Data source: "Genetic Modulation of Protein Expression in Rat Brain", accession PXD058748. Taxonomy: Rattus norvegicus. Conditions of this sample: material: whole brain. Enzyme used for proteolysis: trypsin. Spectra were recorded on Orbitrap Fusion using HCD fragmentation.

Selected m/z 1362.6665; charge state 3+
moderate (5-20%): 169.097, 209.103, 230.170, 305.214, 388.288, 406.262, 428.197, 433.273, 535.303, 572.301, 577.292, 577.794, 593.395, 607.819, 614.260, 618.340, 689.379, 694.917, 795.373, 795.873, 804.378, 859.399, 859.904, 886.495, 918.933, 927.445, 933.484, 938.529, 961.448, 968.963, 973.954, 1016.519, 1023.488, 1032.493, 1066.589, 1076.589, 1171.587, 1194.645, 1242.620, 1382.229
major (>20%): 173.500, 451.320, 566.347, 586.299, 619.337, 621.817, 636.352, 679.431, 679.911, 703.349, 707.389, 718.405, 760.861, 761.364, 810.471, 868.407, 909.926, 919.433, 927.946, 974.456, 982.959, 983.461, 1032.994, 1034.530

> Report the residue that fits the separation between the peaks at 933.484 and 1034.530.
With a residue mass of 101.048, threonine (T) matches the gap of 101.046.

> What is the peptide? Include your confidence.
{"(+304.21)-TETAPETHAYDSQTQVPAMQADSQGAQQMLDK(+304.21)": "fairly high"}

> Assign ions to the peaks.
169.097 -> int(AP); 209.103 -> int(HA); 305.214 -> cleaved tag; 406.262 -> b1; 428.197 -> int(PAMQ); 451.320 -> y1; 535.303 -> b2; 566.347 -> y2; 577.292 -> b8-H2O²⁺; 577.794 -> b8-H2O²⁺ isotope; 586.299 -> b8²⁺; 614.260 -> int(PAMQAD); 618.340 -> b3-H2O; 621.817 -> b9²⁺; 636.352 -> b3; 679.431 -> y3; 689.379 -> b4-H2O; 703.349 -> b10²⁺; 707.389 -> b4; 760.861 -> b11²⁺; 761.364 -> b11²⁺ isotope; 795.373 -> b12-H2O²⁺; 795.873 -> b12-H2O²⁺ isotope; 804.378 -> b12²⁺; 810.471 -> y4; 859.399 -> b13-H2O²⁺; 859.904 -> b13-H2O²⁺ isotope; 868.407 -> b13²⁺; 909.926 -> b14-H2O²⁺; 918.933 -> b14²⁺; 919.433 -> y14-NH3²⁺; 927.946 -> y14²⁺; 933.484 -> b6; 938.529 -> y5; 973.954 -> b15-H2O²⁺; 974.456 -> b15-H2O²⁺ isotope; 982.959 -> b15²⁺; 983.461 -> b15²⁺ isotope; 1016.519 -> b7-H2O; 1023.488 -> b16-H2O²⁺; 1032.493 -> b16²⁺; 1034.530 -> b7; 1066.589 -> y6; 1171.587 -> b8; 1194.645 -> y8; 1242.620 -> b9